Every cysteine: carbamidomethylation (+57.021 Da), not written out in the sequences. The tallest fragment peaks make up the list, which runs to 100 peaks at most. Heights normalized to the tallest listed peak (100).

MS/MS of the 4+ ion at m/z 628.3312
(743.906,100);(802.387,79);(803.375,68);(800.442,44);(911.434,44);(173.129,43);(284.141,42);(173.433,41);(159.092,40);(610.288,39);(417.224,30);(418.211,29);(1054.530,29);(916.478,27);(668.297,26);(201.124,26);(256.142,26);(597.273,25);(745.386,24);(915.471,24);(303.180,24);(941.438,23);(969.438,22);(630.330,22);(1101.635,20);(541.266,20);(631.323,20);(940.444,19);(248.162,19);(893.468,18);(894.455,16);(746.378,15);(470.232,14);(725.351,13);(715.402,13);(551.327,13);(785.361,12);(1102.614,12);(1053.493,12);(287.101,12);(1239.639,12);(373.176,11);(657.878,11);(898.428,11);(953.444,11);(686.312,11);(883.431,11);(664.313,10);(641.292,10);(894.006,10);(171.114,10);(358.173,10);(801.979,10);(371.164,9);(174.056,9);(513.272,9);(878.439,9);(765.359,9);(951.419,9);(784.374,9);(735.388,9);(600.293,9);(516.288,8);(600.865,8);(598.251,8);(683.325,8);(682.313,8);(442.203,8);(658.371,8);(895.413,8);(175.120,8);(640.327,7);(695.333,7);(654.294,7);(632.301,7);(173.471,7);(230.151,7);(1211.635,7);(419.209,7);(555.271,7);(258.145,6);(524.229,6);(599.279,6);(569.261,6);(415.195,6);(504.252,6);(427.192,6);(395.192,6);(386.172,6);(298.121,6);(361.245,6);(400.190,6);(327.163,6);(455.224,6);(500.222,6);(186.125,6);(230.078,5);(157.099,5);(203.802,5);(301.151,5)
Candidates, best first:
- KEDPASPWLGDNVNAGRLQTLTK | 0.99
Molecular formula: C109H176N32O36; Monoisotopic mass: 2509.2925 Da; Share of listed intensity explained: 31%; Bonds covered: 13 of 22; From protein: Major outer membrane protein (HMPREF0397_1003, D5RCR8); Observed mass: 2509.296 Da; Order not shown by the fragments: K1-E2, S6-P7, N14-T20, T22-K23
Assignments:
m/z 159.09: immonium W
m/z 230.15: a2
m/z 248.16: y2
m/z 258.15: b2
m/z 287.10: internal GDN
m/z 361.25: y3
m/z 373.18: b3
m/z 386.17: internal GDNV
m/z 470.23: b4
m/z 504.25: b9-NH3^2
m/z 513.27: a5
m/z 524.23: b5-NH3
m/z 541.27: b5
m/z 551.33: y10^2
m/z 600.87: y11^2
m/z 610.29: b6-H2O
m/z 657.88: y12^2
m/z 715.40: y13^2
m/z 725.35: b7
m/z 735.39: y14-NH3^2
m/z 743.91: y14^2
m/z 800.44: y15^2
m/z 883.43: a8
m/z 893.47: y16^2
m/z 911.43: b8
m/z 1101.64: y10

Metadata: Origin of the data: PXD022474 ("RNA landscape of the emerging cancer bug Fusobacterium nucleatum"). This one is from Fusobacterium nucleatum subsp. nucleatum ATCC 23726. Conditions of this sample: strain: ATCC 23726. The protease here was trypsin. Acquisition details: instrument Orbitrap Fusion, fragmentation HCD.